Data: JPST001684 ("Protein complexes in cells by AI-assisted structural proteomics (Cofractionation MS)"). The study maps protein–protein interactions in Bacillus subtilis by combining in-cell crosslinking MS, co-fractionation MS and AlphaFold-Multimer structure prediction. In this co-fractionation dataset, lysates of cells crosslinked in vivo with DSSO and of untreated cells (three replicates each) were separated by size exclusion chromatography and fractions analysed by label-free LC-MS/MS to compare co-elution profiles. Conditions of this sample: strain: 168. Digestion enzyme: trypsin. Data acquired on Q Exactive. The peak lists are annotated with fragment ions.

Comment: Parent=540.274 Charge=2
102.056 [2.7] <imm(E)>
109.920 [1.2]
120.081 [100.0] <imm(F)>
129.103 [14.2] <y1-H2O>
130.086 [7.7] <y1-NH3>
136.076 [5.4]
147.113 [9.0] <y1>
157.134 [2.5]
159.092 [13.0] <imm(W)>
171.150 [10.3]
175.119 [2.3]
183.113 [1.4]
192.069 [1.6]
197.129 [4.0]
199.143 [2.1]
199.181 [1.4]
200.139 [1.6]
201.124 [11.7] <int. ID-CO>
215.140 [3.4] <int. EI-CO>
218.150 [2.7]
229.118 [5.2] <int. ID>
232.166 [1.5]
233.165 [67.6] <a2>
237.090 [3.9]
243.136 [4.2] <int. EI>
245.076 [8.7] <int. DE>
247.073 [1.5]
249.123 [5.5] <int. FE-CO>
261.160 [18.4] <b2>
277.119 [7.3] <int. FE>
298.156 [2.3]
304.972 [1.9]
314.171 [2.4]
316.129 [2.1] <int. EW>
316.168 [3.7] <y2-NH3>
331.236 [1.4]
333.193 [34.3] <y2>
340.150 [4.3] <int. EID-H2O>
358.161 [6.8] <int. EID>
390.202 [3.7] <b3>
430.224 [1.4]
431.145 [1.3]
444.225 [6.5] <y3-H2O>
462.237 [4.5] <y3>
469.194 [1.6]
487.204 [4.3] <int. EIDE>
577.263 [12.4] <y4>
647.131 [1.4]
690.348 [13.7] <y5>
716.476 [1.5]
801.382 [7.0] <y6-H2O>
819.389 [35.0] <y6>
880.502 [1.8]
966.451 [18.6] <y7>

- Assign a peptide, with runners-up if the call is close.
  LFEIDEWK [99%]

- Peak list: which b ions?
  b2 and b3.

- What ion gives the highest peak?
  The identity of the m/z 120.081 peak is imm(F): the immonium ion of phenylalanine.

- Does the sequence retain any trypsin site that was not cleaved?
  No, none.